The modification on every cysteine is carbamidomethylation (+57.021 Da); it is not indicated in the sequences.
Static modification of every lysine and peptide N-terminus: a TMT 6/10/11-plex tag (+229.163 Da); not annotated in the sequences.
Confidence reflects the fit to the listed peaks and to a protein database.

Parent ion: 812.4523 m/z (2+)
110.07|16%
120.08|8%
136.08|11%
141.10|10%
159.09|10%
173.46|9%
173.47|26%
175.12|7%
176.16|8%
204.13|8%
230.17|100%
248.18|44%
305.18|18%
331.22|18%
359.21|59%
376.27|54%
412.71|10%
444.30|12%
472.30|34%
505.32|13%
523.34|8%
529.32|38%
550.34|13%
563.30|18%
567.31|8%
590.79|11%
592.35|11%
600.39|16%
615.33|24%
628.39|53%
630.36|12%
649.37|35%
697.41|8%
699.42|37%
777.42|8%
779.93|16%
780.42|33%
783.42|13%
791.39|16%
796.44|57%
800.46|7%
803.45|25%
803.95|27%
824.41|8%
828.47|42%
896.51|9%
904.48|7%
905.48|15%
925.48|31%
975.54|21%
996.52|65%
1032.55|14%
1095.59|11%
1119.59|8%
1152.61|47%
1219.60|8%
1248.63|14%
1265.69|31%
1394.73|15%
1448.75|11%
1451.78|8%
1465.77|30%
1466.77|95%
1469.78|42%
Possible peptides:
1. ELGVAEFGSEK, 99%
Modified residues: only the fixed ones | Monoisotopic mass: 1622.8921 Da | Mass error: -1.3 ppm | Matched intensity: 59% | Species: Chaetomium thermophilum | Residues the ladder does not order: none
Labelled peaks: 376.27 (y1) | 505.32 (y2) | 592.35 (y3) | 649.37 (y4) | 796.44 (y5) | 925.48 (y6) | 996.52 (y7) | 1095.59 (y8) | 1152.61 (y9) | 1265.69 (y10) | 359.21 (b1) | 472.30 (b2) | 529.32 (b3) | 628.39 (b4) | 699.42 (b5) | 828.47 (b6) | 975.54 (b7) | 1032.55 (b8) | 1119.59 (b9) | 1248.63 (b10) | 331.22 (a1) | 444.30 (a2) | 600.39 (a4) | 803.45 (p-18^2+) | 120.08 (Imm-F) | 230.17 (cleaved tag) | 803.95 (p-18^2+ 13C)

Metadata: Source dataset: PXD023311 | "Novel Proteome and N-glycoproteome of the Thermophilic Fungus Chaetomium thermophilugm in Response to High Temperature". The biological source of the sample is Thermochaetoides thermophila. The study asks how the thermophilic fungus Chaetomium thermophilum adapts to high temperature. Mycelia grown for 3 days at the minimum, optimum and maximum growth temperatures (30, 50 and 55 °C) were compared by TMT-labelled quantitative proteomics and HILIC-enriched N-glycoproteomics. Protease for the digest: trypsin. Fragment spectra were generated by HCD and measured on Q Exactive Plus.